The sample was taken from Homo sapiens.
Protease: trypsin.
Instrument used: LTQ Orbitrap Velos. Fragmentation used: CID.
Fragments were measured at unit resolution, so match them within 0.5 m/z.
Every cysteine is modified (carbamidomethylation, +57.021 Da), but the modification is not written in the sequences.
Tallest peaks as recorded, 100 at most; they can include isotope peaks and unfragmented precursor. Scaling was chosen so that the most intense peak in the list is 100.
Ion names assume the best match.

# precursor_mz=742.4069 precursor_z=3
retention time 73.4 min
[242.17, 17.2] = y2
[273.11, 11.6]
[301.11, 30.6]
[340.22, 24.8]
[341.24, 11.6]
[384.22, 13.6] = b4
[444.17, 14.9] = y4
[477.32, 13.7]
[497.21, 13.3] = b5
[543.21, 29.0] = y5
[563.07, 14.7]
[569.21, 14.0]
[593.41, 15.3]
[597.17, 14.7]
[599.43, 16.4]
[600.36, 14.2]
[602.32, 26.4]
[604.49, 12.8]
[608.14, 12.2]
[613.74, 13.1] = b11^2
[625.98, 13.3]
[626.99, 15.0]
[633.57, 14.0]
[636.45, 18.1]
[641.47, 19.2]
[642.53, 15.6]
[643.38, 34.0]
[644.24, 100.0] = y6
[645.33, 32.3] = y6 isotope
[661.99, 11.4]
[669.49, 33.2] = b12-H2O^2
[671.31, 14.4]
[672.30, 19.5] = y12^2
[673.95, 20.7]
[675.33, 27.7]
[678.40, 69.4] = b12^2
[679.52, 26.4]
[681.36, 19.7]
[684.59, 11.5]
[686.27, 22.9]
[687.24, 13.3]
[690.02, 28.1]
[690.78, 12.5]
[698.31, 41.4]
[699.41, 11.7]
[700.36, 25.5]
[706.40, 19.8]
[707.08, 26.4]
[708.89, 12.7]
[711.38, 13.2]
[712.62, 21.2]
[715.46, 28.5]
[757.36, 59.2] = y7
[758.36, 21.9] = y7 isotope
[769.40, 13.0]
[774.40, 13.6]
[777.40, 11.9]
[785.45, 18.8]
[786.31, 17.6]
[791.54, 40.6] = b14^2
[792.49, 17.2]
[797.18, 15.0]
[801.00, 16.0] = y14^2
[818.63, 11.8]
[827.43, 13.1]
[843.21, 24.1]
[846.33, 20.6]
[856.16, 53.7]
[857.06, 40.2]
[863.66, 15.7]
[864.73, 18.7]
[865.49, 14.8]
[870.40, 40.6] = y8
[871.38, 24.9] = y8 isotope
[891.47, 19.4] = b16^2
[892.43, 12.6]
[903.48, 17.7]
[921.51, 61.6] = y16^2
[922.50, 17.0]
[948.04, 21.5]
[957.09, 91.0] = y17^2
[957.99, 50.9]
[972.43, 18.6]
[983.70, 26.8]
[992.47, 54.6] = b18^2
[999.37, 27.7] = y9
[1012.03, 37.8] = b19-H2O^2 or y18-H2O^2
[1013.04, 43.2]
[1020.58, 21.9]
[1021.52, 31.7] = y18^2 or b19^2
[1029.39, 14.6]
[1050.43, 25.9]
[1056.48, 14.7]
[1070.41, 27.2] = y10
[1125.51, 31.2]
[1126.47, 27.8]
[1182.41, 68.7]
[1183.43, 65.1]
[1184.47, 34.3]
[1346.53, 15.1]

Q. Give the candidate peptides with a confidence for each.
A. ALQALQQEHK[Label:13C(6)15N(2)]AEIITVSDGR[Label:13C(6)15N(4)] (almost certain)

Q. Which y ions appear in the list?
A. y2, y4, y5, y6, y7, y8, y9, y10, y12, y14, y16 and y17.

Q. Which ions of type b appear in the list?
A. b4, b5, b11, b12, b14, b16 and b18.

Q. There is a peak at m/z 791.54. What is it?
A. m/z 791.54, ion b14^2, the first 14 residues (ALQALQQEHKAEII), charge 2+.

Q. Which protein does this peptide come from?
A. Vacuolar protein-sorting-associated protein 25 (VPS25, Q9BRG1), residues 152 to 171.